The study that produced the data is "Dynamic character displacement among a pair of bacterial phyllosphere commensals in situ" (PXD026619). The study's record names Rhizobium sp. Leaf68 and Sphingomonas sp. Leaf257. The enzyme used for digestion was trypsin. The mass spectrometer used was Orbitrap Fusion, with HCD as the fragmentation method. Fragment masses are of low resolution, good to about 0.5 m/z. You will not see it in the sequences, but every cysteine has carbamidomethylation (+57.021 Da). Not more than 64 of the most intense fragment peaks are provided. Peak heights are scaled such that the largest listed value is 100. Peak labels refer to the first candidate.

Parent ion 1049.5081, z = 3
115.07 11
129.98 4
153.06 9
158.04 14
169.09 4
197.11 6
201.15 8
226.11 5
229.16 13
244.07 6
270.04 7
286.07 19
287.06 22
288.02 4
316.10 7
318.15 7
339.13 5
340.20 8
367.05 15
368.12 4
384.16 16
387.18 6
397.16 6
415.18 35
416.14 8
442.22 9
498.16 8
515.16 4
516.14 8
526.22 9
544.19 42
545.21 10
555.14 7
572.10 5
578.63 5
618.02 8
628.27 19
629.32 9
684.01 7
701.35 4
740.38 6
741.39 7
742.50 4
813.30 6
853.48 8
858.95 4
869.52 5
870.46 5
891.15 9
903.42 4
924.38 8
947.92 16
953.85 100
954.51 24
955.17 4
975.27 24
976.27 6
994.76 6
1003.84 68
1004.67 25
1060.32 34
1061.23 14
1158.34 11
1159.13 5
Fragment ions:
  286.07 y3
  158.04 b1
  287.06 b2
  384.16 b3
  515.16 b4
  572.10 b5
  701.35 b6
  953.85 b18++
  397.16 y4-NH3
  526.22 y5-NH3
  270.04 b2-NH3
  367.05 b3-NH3
  498.16 b4-NH3
  555.14 b5-NH3
  813.30 b7-NH3
  129.98 a1
  544.19 a5
  368.12 b3-NH3 isotope
Putative peptide: (+43.01)-NEPMGEEPVLGPARPDSSAQAEQIGEKPVA (outside chance)
Precursor neutral mass: 3145.502 Da